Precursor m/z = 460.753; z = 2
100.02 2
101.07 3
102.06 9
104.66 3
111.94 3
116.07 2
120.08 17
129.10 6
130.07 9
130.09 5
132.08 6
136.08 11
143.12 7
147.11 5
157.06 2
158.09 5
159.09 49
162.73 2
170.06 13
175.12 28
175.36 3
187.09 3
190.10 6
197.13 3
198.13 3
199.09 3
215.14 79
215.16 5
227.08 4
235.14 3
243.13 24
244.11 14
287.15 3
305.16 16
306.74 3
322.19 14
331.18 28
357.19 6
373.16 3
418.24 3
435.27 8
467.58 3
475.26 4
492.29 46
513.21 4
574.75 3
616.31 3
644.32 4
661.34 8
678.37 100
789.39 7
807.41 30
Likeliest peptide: IEWGIFR (99%)
Mods: none | Theoretical neutral mass: 919.4916 Da | Intensity explained: 77% | Bonds covered: 6 of 6 | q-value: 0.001 | Measured neutral mass: 919.491 Da | Residues whose order the peaks leave open: none
Fragment annotation: 175.12 (y1); 322.19 (y2); 435.27 (y3); 492.29 (y4); 678.37 (y5); 807.41 (y6); 243.13 (b2); 158.09 (y1-17); 305.16 (y2-17); 418.24 (y3-17); 475.26 (y4-17); 661.34 (y5-17); 331.18 (y5-17(2+)); 215.14 (a2); 244.11 (int(WG)); 357.19 (int(WGI)); 102.06 (immonium E); 120.08 (immonium F); 159.09 (immonium W)

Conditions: The peptides result from digestion with trypsin. The instrument was Q Exactive, and the fragmentation method was HCD.